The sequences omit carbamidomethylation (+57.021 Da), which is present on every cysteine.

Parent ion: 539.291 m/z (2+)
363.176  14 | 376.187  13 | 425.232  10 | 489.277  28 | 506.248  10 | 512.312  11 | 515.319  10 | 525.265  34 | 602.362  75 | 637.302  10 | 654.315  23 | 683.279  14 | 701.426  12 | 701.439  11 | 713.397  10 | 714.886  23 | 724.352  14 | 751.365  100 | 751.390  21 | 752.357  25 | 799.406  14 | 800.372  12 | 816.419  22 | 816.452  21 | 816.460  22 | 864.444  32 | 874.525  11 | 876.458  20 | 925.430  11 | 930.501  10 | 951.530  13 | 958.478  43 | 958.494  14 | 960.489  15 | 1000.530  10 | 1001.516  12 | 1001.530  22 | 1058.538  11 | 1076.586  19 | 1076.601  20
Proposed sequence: FNDVILNSR
Match confidence: secure
Alternatives: none close
Chemical formula: C47H76N14O15
Cleavages seen: 7 of 8
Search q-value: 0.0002
Protein: Phosphoglycerate kinase (pgk, A0A3M7LE31)
Residues: 304-312
Organism: Chryseobacterium nematophagum
Matched peaks:
376.187  y3
489.277  y4
602.362  y5
701.426  y6
799.406  b7-NH3
816.419  b7
816.460  y7
930.501  y8

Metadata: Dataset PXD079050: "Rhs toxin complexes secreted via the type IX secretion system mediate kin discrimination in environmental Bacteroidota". In terms of species, the sample is from Chryseobacterium nematophagum. Recorded for this sample: material: culture supernatant (secreted proteins); time: overnight culture; extract: TCA precipitation. Protein cleavage by trypsin. Source instrument: timsTOF HT.